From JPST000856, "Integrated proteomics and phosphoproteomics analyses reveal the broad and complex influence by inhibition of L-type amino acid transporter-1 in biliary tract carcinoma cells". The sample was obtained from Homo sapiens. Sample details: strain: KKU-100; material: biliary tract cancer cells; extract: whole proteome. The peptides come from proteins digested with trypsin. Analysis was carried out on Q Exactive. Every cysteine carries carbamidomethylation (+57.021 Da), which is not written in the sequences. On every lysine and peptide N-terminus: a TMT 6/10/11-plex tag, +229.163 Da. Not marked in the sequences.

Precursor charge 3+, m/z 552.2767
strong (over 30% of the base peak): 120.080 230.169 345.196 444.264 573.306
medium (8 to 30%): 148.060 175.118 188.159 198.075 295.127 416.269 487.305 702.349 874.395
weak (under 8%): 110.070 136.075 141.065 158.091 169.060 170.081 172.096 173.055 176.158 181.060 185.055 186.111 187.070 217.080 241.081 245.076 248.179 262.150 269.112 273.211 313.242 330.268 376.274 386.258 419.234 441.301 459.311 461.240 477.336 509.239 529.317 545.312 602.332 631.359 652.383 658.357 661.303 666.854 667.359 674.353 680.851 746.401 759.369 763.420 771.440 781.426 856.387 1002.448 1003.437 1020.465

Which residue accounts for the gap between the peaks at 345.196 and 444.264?
Difference 99.068, in line with valine (V) (residue mass 99.068).

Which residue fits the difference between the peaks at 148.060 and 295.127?
The observed gap, 147.067, agrees with the residue mass of phenylalanine (F), 147.068.

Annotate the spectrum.
y1 +E 148.06
y2 +F 295.13
y3 +K 652.38
y4 +E 781.43
b1 +D 345.20
b2 +V 444.26
b3 +E 573.31
b4 +E 702.35
b5 +G 759.37
b6 +D 874.40
b7 +E 1003.44
b8²⁺ +K 680.85
y4-H2O 763.42
b6-H2O 856.39
a2 416.27
a3 545.31
a4 674.35
internal-EG-H2O 169.06
internal-GD 173.06
internal-EG 187.07
internal-DE-CO 217.08
internal-DE 245.08
internal-EK-CO 459.31
internal-EK 487.31
internal-DEK 602.33
immonium F 120.08
whole tag 230.17

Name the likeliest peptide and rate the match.
DVEEGDEKFE
Estimated confidence: 0.99

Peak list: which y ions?
y1, y2, y3 and y4.

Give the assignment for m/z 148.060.
Ion: y1. m/z: 148.060. Corresponds to the last residue (E), charge 1+.

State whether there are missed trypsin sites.
Uncut after K8; total 1.